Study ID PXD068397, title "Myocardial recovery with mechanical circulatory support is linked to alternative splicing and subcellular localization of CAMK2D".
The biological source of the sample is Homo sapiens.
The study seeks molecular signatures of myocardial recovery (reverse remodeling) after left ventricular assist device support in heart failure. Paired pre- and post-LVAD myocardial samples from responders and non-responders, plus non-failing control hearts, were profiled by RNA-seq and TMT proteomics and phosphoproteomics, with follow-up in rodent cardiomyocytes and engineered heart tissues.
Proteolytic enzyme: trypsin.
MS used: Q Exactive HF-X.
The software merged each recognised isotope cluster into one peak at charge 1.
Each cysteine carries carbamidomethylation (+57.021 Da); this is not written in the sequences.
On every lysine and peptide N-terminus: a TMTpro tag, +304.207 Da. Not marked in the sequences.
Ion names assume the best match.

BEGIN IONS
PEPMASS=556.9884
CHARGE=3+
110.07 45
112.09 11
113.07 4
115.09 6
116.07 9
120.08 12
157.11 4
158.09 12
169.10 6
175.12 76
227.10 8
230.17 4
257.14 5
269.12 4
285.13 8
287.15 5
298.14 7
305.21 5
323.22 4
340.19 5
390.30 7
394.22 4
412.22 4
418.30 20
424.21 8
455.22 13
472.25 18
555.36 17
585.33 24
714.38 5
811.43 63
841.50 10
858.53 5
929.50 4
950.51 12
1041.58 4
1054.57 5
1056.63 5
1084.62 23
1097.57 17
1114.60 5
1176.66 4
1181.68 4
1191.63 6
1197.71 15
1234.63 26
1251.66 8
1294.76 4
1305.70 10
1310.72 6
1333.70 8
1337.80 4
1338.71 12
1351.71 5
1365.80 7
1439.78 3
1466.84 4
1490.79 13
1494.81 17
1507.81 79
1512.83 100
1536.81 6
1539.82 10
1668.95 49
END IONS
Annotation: {"y1 +R": 175.12, "y4 +PAE": 472.25, "y5 +L": 585.33, "y6 +E": 714.38, "y7 +P": 811.43, "y9 +FR": 1114.60, "y10 +H": 1251.66, "b1 +I": 418.30, "b2 +H": 555.36, "b4 +FR": 858.53, "b6 +PE": 1084.62, "b7 +L": 1197.71, "b8 +P": 1294.76, "b9 +A": 1365.80, "y1-H2O": 157.11, "y1-NH3": 158.09, "y4-NH3": 455.22, "y8-NH3": 950.51, "y9-NH3": 1097.57, "y10-NH3": 1234.63, "b4-NH3": 841.50, "a1": 390.30, "a6": 1056.63, "a9": 1337.80, "prec": 1668.95, "internal PA": 169.10, "internal PE": 227.10, "internal HF-CO": 257.14, "internal HF": 285.13, "internal PAE": 298.14, "internal PEL": 340.19, "imm(H)": 110.07, "imm(R-NH3)": 112.09, "imm(F)": 120.08, "tag ion": 305.21}
ID: IHFRPELPAER
Probability correct: 99%
Modifications: only the fixed ones; Molecular formula: C70[13C]7H122N20[15N]2O19; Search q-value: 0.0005; Protein's organism: Homo sapiens; Precursor neutral mass: 1667.943 Da; Order not fixed by the main ion series: F3-R4